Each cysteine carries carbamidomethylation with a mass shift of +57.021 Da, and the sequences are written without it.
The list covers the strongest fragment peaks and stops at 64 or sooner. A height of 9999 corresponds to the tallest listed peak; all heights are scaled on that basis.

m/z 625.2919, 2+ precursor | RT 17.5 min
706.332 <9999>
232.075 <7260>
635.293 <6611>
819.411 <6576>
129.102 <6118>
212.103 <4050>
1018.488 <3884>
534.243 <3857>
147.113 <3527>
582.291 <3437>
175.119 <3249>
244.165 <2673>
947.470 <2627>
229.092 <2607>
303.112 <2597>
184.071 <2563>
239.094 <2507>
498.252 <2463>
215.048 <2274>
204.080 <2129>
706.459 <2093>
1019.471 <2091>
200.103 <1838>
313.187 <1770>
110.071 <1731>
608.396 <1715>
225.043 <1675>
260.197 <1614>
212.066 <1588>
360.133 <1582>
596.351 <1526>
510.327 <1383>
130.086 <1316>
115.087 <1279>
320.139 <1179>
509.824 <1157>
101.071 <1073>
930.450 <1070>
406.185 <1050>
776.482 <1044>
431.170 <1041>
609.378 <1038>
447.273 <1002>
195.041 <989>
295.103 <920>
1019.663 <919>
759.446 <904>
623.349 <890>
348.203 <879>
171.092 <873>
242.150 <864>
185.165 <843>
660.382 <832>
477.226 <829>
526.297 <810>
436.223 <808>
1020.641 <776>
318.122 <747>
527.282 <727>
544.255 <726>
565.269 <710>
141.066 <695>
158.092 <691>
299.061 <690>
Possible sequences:
  ACAQLATGAACR, confident
Mods: only the fixed ones | Theoretical neutral mass: 1248.5703 Da | Mass error: -0.9 ppm | Explained intensity: 44% | Protein: Protein deacetylase HDAC6 (HDAC6, Q9UBN7) | Position in protein: 577-588 | Measured neutral mass: 1248.569 Da | Residues the ladder does not order: A1-C2, A10-C11
Annotated peaks: [(175.119, "y1"), (406.185, "y3"), (477.226, "y4"), (534.243, "y5"), (635.293, "y6"), (706.332, "y7"), (819.411, "y8"), (947.470, "y9"), (232.075, "b2"), (303.112, "b3"), (431.170, "b4"), (544.255, "b5"), (158.092, "y1-NH3"), (318.122, "y2-NH3"), (930.450, "y9-NH3"), (204.080, "a2"), (200.103, "int GAA"), (313.187, "int AQL"), (360.133, "int CAQ"), (101.071, "immonium Q")]

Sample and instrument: The sample originates from Homo sapiens. Fragmented by HCD.